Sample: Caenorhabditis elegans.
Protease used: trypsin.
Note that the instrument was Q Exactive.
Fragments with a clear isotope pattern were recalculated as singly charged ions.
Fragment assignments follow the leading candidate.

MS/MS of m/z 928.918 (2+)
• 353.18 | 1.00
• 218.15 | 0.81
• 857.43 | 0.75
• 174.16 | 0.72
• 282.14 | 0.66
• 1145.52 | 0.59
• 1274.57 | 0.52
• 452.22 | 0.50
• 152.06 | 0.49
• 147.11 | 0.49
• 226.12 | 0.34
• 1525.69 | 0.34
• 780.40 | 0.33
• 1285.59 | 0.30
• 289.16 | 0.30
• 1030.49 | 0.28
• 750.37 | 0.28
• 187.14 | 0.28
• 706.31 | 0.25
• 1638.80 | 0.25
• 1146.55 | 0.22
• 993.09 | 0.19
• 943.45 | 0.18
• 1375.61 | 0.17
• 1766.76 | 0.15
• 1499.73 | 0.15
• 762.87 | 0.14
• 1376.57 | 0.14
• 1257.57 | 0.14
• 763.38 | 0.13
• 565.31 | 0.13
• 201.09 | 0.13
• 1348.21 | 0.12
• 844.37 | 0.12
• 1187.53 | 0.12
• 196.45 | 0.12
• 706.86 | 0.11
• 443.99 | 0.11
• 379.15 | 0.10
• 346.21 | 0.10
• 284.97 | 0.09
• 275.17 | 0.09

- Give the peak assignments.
  289.16 (y2 +NR), 452.22 (y3 +Y), 565.31 (y4 +L), 780.40 (y6 +SQ), 943.45 (y7 +Y), 1030.49 (y8 +S), 1145.52 (y9 +D), 1375.61 (y11 +TE), 282.14 (b3 +(-17.03)-QAV), 353.18 (b4 +A)

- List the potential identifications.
  (-17.03)-QAVAETEDSYSQLYNR
Estimated confidence: 99%
Lower-ranked matches: none found